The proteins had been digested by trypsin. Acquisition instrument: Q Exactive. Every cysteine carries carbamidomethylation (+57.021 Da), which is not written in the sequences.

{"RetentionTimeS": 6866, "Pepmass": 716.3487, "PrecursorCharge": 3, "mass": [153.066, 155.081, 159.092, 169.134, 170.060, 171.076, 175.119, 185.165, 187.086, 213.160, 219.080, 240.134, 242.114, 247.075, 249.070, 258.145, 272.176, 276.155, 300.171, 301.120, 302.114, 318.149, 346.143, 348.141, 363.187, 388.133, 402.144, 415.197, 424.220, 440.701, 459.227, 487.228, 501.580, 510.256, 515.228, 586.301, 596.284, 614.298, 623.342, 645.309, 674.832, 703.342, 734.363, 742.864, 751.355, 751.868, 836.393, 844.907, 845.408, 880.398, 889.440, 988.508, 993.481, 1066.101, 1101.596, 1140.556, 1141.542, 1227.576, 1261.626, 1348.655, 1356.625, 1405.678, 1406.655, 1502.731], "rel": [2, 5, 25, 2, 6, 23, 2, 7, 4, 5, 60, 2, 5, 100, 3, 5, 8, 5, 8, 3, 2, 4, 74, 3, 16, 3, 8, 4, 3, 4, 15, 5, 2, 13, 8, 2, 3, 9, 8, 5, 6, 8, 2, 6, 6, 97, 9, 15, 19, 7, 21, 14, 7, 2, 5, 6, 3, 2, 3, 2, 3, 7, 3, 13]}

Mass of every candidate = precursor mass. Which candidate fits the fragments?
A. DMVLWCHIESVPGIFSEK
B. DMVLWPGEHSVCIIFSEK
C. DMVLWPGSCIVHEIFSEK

C: DMVLWPGSCIVHEIFSEK. The b and y ion matches total 11 for A, 15 for B and 19 for C.

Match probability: 99%
Peak labels: y2 at 276.155, y3 at 363.187, y4 at 510.256, y5 at 623.342, y7 at 889.440, y8 at 988.508, y9 at 1101.596, y10 at 1261.626, y11 at 1348.655, y11++ at 674.832, y12 at 1405.678, y12++ at 703.342, y13 at 1502.731, y13++ at 751.868, y14++ at 844.907, b2 at 247.075, b3 at 346.143, b4 at 459.227, b5 at 645.309, y2-H2O at 258.145, y13-H2O++ at 742.864, y14-NH3++ at 836.393, a2 at 219.080, a3 at 318.149, PG internal at 155.081, VL-CO internal at 185.165, VL internal at 213.160, PGS internal at 242.114, LW-CO internal at 272.176, LW internal at 300.171, PGSC internal at 402.144, PGSCI internal at 515.228, PGSCIV internal at 614.298, immonium W at 159.092, y14++ isotope at 845.408